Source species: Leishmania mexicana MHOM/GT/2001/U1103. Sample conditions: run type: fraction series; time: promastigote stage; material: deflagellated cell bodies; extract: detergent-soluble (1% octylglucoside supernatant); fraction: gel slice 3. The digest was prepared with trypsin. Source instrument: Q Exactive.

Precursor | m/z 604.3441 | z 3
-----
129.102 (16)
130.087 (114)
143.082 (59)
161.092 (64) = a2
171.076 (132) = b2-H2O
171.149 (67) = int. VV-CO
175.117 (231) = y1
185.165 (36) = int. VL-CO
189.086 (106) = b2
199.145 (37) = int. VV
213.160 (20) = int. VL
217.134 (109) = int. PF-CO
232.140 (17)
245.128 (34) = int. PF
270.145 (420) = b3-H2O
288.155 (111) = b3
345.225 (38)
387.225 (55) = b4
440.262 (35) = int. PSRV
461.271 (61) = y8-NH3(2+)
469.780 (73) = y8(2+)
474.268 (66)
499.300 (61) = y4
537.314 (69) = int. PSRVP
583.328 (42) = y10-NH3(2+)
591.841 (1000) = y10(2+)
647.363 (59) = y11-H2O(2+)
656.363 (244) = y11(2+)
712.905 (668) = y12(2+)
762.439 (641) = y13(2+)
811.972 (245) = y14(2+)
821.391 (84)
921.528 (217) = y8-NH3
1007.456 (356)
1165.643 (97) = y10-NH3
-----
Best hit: STVVLEPFPSRVPNIR (confidence 0.99)
PTMs: none
Theoretical neutral mass: 1810.0101 Da
Share of listed intensity explained: 87%
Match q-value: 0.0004
From protein: Vesicle-fusing ATPase (LMXM_20_0810, E9AUL9)
Observed mass: 1810.010 Da
Order taken from the database: S1-T2, P7-F8, P9-V12, P13-I15